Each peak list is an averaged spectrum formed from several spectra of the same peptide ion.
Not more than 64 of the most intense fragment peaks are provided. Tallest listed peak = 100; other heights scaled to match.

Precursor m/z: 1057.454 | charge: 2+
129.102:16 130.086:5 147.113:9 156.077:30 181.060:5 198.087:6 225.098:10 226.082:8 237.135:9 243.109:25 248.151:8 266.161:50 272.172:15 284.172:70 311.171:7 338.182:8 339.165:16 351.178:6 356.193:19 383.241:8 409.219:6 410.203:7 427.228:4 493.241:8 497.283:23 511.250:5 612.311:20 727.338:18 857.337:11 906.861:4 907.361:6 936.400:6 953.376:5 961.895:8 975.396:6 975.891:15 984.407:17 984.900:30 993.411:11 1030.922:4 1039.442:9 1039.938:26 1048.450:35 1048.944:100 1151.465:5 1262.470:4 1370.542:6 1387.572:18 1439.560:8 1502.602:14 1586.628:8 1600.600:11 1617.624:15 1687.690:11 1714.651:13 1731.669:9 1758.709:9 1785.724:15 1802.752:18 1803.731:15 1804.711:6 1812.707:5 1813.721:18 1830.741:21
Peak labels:
m/z 147.113: y1 +K
m/z 284.172: y2 +H
m/z 383.241: y3 +V
m/z 497.283: y4 +N
m/z 612.311: y5 +D
m/z 727.338: y6 +D
m/z 1151.465: y9 +TWD(+21.98)
m/z 1439.560: y11 +C(+57.02)Q
m/z 1586.628: y12 +F
m/z 1687.690: y13 +T
m/z 1758.709: y14 +A
m/z 936.400: y15^2 +L
m/z 243.109: b2 +QN
m/z 356.193: b3 +L
m/z 427.228: b4 +A
m/z 1387.572: b11
m/z 1502.602: b12 +D
m/z 1617.624: b13 +D
m/z 1731.669: b14 +N
m/z 1830.741: b15 +V
m/z 984.407: b16^2 +H
m/z 129.102: y1-18
m/z 130.086: y1-17
m/z 266.161: y2-18
m/z 225.098: b2-18
m/z 226.082: b2-17
m/z 338.182: b3-18
m/z 339.165: b3-17
m/z 409.219: b4-18
m/z 410.203: b4-17
m/z 511.250: b5-17
m/z 1370.542: b11-17
m/z 1600.600: b13-17
m/z 1714.651: b14-17
m/z 1812.707: b15-18
m/z 1813.721: b15-17
m/z 975.396: b16-18^2
m/z 975.891: b16-17^2
m/z 1802.752: a15
m/z 1048.450: parent-18^2
m/z 1048.944: parent-17^2
m/z 237.135: internal-VH
m/z 351.178: internal-NVH
m/z 984.900: b16^2 M+1
m/z 1803.731: a15 M+1
m/z 1804.711: a15 M+2
Leading candidate: QNLATFC(+57.02)QTWDDDNVHK with a sodium ion in place of a proton (+21.982 Da) (unlocalised)
Confidence: high

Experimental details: organism=Escherichia coli. The peptide ions were fragmented by HCD.